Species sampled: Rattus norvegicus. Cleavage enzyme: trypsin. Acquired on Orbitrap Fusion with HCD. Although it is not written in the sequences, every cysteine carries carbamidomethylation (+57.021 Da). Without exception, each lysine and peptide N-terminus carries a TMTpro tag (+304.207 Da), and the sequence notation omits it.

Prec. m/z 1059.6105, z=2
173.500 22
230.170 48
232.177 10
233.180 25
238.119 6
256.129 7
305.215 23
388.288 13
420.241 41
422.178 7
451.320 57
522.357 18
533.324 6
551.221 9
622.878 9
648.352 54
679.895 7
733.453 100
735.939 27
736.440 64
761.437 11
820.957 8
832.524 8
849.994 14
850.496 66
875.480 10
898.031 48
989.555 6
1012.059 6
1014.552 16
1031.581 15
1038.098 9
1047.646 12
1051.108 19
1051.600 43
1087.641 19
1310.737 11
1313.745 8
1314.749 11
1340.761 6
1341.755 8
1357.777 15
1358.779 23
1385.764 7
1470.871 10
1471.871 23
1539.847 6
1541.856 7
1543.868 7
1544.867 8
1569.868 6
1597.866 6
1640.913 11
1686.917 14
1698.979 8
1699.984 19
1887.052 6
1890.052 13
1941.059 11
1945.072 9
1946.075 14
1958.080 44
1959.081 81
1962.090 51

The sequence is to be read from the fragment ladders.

Neutral mass 2117.206 Da (precursor m/z 1059.6105, 2+).

y series from the C-terminal end, starting value H2O + H+ (19.018):
y1 451.320: +432.302 = K(+304.21)
y2 522.357: +71.037 = A
y4 733.453: +211.096 = a gap, perhaps N + P
y5 832.524: +99.071 = V
y 1087.641: +255.117 = an unread stretch
y 1357.777: +270.136 = a gap, perhaps N + R
y 1470.871: +113.094 = L/I
y 1698.979: +228.108 = a gap, perhaps D + L/I, or E + V, or M + P
From the final y ion to the whole peptide (MH+): 419.23 = D with the terminal +304.21

b series, reading in from the N-terminus, initial value a proton (1.007):
b1 420.241: +419.234 = D with the terminal +304.21
b2 533.324: +113.083 = L/I
b3 648.352: +115.028 = D
b4 761.437: +113.085 = L/I
b5 875.480: +114.043 = N
b6 1031.581: +156.101 = R
b 1385.764: +354.183 = an unread stretch

From these steps alone: DLDLNR(255.117 Da)V(211.096 Da)AK. Any L could be I.

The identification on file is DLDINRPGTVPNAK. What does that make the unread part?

Gap 255.117 -> PGT (255.122)
Gap 211.096 -> PN (211.096)
Whole peptide: calculated 2117.209 Da, measured 2117.206.

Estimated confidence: 99%
Explained peaks:
238.119  internal PGT-H2O
256.129  internal PGT
305.215  cleaved tag
420.241  b1
451.320  y1
522.357  y2
533.324  b2
648.352  b3
733.453  y4
735.939  y11^2
761.437  b4
832.524  y5
849.994  y13^2
875.480  b5
1014.552  b6-NH3
1031.581  b6
1051.108  precursor-NH3^2
1051.600  precursor-NH3^2 M+1
1087.641  y8
1340.761  y10-NH3
1341.755  y10-NH3 M+1
1357.777  y10
1358.779  y10 M+1
1385.764  b10
1470.871  y11
1698.979  y13